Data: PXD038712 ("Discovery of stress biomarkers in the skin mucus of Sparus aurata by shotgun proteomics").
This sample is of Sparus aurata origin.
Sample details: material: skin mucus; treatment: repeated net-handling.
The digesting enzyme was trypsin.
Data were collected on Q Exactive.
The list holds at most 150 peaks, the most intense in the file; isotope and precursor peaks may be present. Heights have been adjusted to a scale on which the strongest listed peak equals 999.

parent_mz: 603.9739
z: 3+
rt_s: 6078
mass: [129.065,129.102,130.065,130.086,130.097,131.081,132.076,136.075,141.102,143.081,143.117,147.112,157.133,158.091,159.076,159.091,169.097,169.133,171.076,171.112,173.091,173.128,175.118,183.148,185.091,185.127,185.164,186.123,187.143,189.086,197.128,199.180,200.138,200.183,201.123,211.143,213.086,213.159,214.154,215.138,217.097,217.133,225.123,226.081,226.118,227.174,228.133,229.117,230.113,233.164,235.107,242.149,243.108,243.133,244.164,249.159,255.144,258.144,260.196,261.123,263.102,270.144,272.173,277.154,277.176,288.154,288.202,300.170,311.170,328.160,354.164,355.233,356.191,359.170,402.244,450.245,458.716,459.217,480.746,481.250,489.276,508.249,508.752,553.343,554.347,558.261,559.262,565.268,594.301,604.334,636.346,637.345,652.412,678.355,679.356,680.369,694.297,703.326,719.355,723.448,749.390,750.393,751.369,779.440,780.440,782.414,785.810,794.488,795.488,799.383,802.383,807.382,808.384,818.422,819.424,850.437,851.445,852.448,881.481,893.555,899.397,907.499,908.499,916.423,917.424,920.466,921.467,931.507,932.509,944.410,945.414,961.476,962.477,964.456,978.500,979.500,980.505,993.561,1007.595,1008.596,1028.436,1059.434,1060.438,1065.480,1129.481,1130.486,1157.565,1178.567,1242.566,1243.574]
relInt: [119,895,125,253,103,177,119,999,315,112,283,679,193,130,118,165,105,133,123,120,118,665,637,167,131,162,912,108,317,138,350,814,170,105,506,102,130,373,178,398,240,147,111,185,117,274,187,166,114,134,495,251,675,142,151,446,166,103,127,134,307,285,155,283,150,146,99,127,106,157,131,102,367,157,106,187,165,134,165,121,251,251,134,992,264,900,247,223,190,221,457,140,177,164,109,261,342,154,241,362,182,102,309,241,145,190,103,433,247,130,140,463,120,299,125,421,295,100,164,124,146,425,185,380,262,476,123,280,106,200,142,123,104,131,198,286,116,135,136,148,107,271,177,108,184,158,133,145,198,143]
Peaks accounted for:
147.112  y1
899.397  y8
1028.436  y9
1129.481  y10
1242.566  y11
799.383  y14++
213.159  b2
129.102  y1-H2O
130.086  y1-NH3
1065.480  y10-CH4SO
1178.567  y11-CH4SO
185.164  a2
1130.486  y10 iso1
1243.574  y11 iso1
Assignment: VINQILTEMDGM(ox)SSKK [45%]; alternatively VINQILTEM(ox)DGMSSKK [45%]
The peaks do not settle the modification site.
Species: Sparus aurata
Neutral mass: 1808.900 Da